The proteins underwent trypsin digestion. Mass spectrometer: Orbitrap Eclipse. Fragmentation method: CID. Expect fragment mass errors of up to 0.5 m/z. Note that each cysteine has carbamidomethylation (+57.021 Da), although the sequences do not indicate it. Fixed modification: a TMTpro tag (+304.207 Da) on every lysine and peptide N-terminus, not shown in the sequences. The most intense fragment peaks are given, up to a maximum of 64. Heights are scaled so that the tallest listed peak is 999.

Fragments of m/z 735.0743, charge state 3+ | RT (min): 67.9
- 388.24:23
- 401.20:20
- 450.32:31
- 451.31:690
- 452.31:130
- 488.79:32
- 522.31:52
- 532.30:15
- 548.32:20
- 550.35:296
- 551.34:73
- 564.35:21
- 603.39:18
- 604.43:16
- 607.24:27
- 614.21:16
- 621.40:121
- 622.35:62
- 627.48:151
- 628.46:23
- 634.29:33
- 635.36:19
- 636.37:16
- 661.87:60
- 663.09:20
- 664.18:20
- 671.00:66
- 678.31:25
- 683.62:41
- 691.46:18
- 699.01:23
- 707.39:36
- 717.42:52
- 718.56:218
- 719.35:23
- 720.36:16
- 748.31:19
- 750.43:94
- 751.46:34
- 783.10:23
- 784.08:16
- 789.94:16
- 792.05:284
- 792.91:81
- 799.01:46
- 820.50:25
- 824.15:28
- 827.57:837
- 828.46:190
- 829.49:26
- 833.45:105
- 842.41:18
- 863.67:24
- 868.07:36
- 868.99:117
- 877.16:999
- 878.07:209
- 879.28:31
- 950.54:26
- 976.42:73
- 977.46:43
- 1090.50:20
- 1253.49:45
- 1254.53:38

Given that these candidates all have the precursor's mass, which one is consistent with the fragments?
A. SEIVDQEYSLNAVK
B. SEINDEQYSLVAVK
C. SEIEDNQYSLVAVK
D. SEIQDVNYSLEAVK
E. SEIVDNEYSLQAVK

Answer D: SEIQDVNYSLEAVK. Ion types: b and y; matched: 8 for A, 10 for B, 9 for C, 14 for D and 7 for E.

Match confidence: 99%
Peak annotations:
| m/z | ion |
|---|---|
| 877.16 | b13(2+) |
| 827.57 | b12(2+) |
| 451.31 | y1 |
| 550.35 | y2 |
| 792.05 | b11(2+) |
| 718.56 | b10-18(2+) |
| 627.48 | b8(2+) |
| 452.31 | y1 iso1 |
| 621.40 | y3 |
| 833.45 | y12-17(2+) or y12-18(2+) |
| 750.43 | y4 |
| 551.34 | y2 iso1 |
| 976.42 | b6 |
| 671.00 | b9(2+) |
| 622.35 | y3 iso1 |
| 661.87 | b9-18(2+) |
| 1253.49 | b8 |
| 977.46 | b6 iso1 |
| 1254.53 | b8 iso1 |
| 751.46 | y4 iso1 |
| 634.29 | b3 |
| 950.54 | y6 |
| 863.67 | y5 |
| 1090.50 | b7 |